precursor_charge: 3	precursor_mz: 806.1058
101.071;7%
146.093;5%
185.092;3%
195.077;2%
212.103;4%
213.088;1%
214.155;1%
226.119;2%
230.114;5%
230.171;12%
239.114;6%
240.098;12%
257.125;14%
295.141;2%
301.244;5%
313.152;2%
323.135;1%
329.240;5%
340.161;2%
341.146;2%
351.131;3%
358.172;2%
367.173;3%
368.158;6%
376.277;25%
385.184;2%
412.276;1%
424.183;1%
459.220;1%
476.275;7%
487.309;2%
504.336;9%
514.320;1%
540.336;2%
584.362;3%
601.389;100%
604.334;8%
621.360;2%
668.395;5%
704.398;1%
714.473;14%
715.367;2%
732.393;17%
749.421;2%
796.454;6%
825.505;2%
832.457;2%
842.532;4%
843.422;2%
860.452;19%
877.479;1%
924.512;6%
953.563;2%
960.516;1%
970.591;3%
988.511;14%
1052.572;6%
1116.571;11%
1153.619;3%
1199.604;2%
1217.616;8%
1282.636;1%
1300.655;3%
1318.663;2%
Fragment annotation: y3 (601.39) | y1 (376.28) | b5 (860.45) | b4 (732.39) | QQ internal (257.13) | b6 (988.51) | y4 (714.47) | cleaved tag (230.17) | b7 (1116.57) | y2 (504.34) | b3 (604.33) | b8 (1217.62) | imm Q (101.07) | b2 (476.28) | b6-CH4SO (924.51) | b5-CH4SO (796.45) | b7-CH4SO (1052.57) | QT internal (230.11) | b4-CH4SO (668.40) | a1 (301.24) | b1 (329.24) | y5 (842.53) | QT-H2O internal (212.10) | b8-CH4SO (1153.62) | y6 (970.59) | b9-H2O (1300.66) | y3-NH3 (584.36) | y2-NH3 (487.31) | QQQ internal (385.18) | b4-NH3 (715.37) | b3-CH4SO (540.34) | y5-NH3 (825.51) | QQT internal (358.17) | b8-H2O (1199.60) | b5-NH3 (843.42) | y6-NH3 (953.56) | PQ internal (226.12) | QQT-H2O internal (340.16) | a5 (832.46) | b9 (1318.66) | QQTT internal (459.22) | a6 (960.52) | b2-CH4SO (412.28) | a4 (704.40)
Possible sequences:
  [TMT6plex]-VM[Oxidation]QQQQQTTQQQLPQK[TMT6plex], probability 99%
Modified residues: a TMT 6/10/11-plex tag on the N-terminus, oxidation on M2 and a TMT 6/10/11-plex tag on K16
Explained intensity: 86%
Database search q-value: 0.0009
Source protein: Splicing factor 3A subunit 1 (SF3A1, Q15459)
Organism: Homo sapiens

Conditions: The analysed material came from Homo sapiens. Experimental condition: strain: iPSC line with NKX2-1 GFP and SFTPC tdTomato reporters; material: iPSC-derived alveolar epithelial type 2 cells; genotype: doxycycline-inducible KRAS G12D in AAVS1; extract: whole proteome; tmt mix: doxycycline vs vehicle. Digested with trypsin. Spectra from Q Exactive HF-X. Multiply charged fragments may be listed at their singly charged m/z, since the data were charge-deconvoluted.